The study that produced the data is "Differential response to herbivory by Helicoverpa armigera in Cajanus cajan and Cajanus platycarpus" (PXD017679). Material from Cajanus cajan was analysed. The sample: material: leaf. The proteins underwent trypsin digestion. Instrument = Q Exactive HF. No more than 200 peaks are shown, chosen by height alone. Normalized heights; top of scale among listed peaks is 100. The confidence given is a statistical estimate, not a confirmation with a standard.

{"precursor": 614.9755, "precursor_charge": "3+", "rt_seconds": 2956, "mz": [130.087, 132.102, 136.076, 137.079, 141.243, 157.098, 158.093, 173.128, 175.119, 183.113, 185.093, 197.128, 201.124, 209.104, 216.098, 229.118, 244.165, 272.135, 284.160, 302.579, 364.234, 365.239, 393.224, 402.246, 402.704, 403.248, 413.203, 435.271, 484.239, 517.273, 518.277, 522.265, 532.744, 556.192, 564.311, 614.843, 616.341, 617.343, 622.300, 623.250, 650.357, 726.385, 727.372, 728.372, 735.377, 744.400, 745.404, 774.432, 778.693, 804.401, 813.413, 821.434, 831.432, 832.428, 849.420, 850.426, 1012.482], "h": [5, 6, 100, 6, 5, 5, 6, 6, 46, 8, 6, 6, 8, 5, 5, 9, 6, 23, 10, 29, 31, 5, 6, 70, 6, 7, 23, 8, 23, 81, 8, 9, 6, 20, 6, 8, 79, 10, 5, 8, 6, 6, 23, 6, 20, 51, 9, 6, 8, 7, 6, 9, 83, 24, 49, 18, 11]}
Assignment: LLHAENGNYSQVDLNR
How sure: 99%
Modified residues: none
Share of listed intensity explained: 69%
Bond coverage: 10 of 15
Organism: Cajanus cajan
Observed mass: 1841.905 Da
Peaks accounted for:
- imm. Y, 136.076
- imm. Y M+1, 137.079
- y1-NH3, 158.093
- y1, 175.119
- int DL-CO, 201.124
- int HA, 209.104
- int SQ, 216.098
- int DL, 229.118
- y2-NH3, 272.135
- b3, 364.234
- b3 M+1, 365.239
- y3, 402.246
- y3 M+1, 403.248
- b4, 435.271
- y4, 517.273
- y4 M+1, 518.277
- b5, 564.311
- y6-H2O, 726.385
- y6-NH3, 727.372
- y6-NH3 M+1, 728.372
- b7, 735.377
- y6, 744.400
- y6 M+1, 745.404
- y7-H2O, 813.413
- y7, 831.432
- y7 M+1, 832.428
- b8, 849.420
- b8 M+1, 850.426
- b9, 1012.482